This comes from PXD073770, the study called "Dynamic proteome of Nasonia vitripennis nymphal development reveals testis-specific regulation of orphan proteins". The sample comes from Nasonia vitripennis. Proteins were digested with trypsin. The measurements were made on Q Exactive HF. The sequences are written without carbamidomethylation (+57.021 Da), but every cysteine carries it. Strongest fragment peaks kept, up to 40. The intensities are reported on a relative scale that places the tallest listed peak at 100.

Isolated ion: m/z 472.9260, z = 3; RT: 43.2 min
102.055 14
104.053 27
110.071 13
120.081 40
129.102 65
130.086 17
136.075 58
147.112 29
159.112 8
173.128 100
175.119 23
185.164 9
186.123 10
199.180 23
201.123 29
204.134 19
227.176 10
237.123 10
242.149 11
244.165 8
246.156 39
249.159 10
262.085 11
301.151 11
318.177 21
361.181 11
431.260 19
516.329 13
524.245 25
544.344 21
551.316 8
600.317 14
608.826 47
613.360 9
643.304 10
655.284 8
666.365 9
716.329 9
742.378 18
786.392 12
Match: SIDRVNGMLLNGK
How sure: very strong
Modified residues: none; Formula: C59H105N19O19S; Monoisotopic mass: 1415.7555 Da; Cleavages seen: 8 of 12; Protein's organism: Nasonia vitripennis; Observed mass: 1415.756 Da; Residues the ladder does not order: S1-I2, R4-G7
Identified fragments: 147.112 -> y1, 204.134 -> y2, 318.177 -> y3, 431.260 -> y4, 544.344 -> y5, 551.316 -> y10++, 608.826 -> y11++, 201.123 -> b2, 742.378 -> b7, 129.102 -> y1-H2O, 130.086 -> y1-NH3, 186.123 -> y2-H2O, 301.151 -> y3-NH3, 600.317 -> y11-NH3++, 173.128 -> a2, 199.180 -> int. LL-CO, 227.176 -> int. LL, 104.053 -> imm M